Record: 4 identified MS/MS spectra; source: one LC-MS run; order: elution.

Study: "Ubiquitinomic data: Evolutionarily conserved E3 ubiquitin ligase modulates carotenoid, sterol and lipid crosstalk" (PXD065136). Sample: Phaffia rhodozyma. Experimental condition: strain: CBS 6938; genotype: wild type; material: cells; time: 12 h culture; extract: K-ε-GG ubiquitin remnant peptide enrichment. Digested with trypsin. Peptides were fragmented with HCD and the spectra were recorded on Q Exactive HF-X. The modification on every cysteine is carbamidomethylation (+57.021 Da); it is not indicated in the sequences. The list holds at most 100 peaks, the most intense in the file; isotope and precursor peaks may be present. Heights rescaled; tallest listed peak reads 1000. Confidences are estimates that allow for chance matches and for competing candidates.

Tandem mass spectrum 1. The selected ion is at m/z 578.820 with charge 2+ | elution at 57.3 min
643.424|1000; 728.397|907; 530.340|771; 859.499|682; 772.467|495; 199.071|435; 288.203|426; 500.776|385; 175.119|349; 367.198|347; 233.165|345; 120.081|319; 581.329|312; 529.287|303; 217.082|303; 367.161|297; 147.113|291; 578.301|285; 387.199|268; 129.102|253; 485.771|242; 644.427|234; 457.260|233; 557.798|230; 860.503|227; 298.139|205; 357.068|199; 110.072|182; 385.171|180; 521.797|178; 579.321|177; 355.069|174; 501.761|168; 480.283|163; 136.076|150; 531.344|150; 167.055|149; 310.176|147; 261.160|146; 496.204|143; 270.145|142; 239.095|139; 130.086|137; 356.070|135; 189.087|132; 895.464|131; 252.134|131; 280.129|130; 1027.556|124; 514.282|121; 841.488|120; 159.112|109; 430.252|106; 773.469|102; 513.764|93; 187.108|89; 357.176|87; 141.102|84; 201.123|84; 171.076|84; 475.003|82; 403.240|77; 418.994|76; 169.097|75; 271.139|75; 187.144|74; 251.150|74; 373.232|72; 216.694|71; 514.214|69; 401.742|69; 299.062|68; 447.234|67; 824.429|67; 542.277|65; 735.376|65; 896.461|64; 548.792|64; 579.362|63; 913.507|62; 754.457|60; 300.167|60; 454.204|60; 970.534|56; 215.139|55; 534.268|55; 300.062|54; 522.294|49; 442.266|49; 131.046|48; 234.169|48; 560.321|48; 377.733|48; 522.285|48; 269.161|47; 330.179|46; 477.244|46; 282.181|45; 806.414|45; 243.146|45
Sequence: (-17.03)-QSVSELK(+114.04)LR, probability 0.99
Chemical formula: C49H85N15O17 | Monoisotopic mass: 1155.6248 Da | Source protein: Guanine nucleotide-binding protein subunit gamma (A0A0F7SR15) | Location: 8-16
Annotated peaks:
171.076  a2
175.119  y1
199.071  b2
270.145  a3
280.129  b3-H2O
288.203  y2
298.139  b3
357.176  a4
367.161  b4-H2O
377.733  y5-H2O²⁺
385.171  b4
430.252  y6²⁺
496.204  b5-H2O
514.214  b5
530.340  y3
531.344  y3 isotope
643.424  y4
644.427  y4 isotope
754.457  y5-H2O
772.467  y5
773.469  y5 isotope
841.488  y6-H2O
859.499  y6
860.503  y6 isotope

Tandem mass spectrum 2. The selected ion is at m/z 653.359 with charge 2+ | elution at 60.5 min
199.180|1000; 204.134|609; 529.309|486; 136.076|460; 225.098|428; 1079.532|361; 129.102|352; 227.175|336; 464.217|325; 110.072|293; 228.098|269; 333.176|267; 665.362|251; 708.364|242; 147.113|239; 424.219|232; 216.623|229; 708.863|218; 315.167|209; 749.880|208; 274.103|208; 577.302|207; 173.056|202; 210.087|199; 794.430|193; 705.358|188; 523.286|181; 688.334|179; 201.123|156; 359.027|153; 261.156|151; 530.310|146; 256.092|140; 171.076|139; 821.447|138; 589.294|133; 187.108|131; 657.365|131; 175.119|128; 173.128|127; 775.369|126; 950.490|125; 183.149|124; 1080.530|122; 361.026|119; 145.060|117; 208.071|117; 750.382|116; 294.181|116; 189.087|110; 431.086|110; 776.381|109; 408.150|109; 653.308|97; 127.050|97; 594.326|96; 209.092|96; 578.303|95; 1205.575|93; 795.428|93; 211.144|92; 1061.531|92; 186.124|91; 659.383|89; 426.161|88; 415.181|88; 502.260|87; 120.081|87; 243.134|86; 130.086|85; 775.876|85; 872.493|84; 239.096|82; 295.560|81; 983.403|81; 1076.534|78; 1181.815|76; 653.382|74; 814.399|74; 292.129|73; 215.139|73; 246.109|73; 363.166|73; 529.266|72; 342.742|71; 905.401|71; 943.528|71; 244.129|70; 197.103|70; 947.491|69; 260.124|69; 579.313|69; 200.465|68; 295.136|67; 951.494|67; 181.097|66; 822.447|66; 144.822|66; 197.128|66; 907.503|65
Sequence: LIEEGVAAVYNK, probability 0.99
Chemical formula: C59H96N14O19 | Monoisotopic mass: 1304.6976 Da | Source protein: Metallopeptidase (A0A0F7SSB4) | Location: 65-76
Annotated peaks:
129.102  y1-H2O
130.086  y1-NH3
136.076  immonium Y
147.113  y1
199.180  a2
227.175  b2
244.129  y2-NH3
261.156  y2
415.181  int. EEGV
424.219  y3
523.286  y4
577.302  y5-NH3
578.303  y5-NH3 isotope
594.326  y5
665.362  y6
821.447  y8
822.447  y8 isotope
950.490  y9
951.494  y9 isotope
1061.531  y10-H2O
1079.532  y10
1080.530  y10 isotope

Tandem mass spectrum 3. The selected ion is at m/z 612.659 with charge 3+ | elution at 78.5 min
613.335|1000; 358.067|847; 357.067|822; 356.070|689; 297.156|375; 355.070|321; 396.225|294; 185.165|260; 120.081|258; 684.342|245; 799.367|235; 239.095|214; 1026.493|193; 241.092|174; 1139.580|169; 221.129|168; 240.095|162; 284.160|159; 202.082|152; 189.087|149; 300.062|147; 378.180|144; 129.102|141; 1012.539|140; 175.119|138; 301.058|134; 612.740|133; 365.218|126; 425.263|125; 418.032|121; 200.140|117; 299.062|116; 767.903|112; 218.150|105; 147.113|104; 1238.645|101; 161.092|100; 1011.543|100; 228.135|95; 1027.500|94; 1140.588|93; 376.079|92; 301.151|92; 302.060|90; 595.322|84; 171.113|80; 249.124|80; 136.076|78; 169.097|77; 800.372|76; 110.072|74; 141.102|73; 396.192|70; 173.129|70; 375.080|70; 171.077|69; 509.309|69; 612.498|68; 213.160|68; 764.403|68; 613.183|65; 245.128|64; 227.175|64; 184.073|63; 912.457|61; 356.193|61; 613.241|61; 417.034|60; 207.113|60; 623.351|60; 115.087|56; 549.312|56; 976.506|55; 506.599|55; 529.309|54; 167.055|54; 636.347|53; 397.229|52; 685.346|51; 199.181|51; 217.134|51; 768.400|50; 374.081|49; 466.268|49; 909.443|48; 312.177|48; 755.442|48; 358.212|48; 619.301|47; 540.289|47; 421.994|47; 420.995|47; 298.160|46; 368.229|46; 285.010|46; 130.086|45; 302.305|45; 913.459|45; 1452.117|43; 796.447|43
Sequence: TSIPAQVINLDGSDLHR, probability 0.99
Chemical formula: C78H130N24O27 | Monoisotopic mass: 1834.9537 Da | Source protein: S-M checkpoint control protein CID1 and related nucleotidyltransferases (A0A0F7SHY5) | Location: 228-244
Annotated peaks:
110.072  immonium H
161.092  a2
171.077  b2-H2O
175.119  y1
189.087  b2
284.160  b3-H2O
312.177  y2
425.263  y3
540.289  y4
684.342  y6
685.346  y6 isotope
767.903  y14²⁺
768.400  y14²⁺ isotope
799.367  y7
800.372  y7 isotope
912.457  y8
913.459  y8 isotope
1026.493  y9
1027.500  y9 isotope
1139.580  y10
1140.588  y10 isotope
1238.645  y11

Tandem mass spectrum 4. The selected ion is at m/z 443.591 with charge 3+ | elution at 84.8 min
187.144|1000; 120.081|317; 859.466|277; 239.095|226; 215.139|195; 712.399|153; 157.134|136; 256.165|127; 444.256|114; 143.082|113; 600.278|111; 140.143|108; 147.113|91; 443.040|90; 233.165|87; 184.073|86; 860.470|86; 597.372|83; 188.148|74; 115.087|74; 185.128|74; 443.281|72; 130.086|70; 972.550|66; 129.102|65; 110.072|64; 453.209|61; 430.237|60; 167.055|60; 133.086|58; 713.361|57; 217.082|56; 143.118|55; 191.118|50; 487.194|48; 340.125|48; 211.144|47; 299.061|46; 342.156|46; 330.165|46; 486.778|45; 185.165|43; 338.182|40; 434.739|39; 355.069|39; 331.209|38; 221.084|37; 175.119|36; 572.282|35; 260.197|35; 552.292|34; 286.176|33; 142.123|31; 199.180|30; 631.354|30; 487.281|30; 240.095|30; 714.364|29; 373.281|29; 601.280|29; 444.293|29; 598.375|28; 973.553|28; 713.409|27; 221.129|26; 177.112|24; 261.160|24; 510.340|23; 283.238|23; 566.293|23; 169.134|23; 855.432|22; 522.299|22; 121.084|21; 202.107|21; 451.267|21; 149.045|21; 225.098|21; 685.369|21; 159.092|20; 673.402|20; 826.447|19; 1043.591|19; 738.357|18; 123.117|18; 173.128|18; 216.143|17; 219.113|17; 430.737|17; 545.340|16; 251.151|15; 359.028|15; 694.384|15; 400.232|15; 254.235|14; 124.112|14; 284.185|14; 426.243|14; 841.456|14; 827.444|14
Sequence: TLAALFDSHIIK, probability 0.99
Chemical formula: C62H101N15O17 | Monoisotopic mass: 1327.7500 Da | Source protein: p-loop containing nucleoside triphosphate hydrolase protein (A0A0F7SFD7) | Location: 311-322
Annotated peaks:
110.072  immonium H
115.087  int. AA-CO
120.081  immonium F
121.084  immonium F isotope
129.102  y1-H2O
130.086  y1-NH3
143.082  int. AA
147.113  y1
157.134  int. LA-CO
185.128  int. LA
187.144  y3²⁺
215.139  b2
216.143  b2 isotope
225.098  int. SH
233.165  int. LF-CO
251.151  int. HI
256.165  int. LAA
260.197  y2
261.160  int. LF
286.176  b3
338.182  int. SHI
340.125  int. DSH
373.281  y3
430.237  y7²⁺
430.737  y7²⁺ isotope
451.267  int. SHII
453.209  int. DSHI
486.778  y8²⁺
487.194  int. FDSH
487.281  y8²⁺ isotope
510.340  y4
522.299  y9²⁺
597.372  y5
598.375  y5 isotope
694.384  y6-H2O
712.399  y6
841.456  y7-H2O
859.466  y7
860.470  y7 isotope
972.550  y8
973.553  y8 isotope
1043.591  y9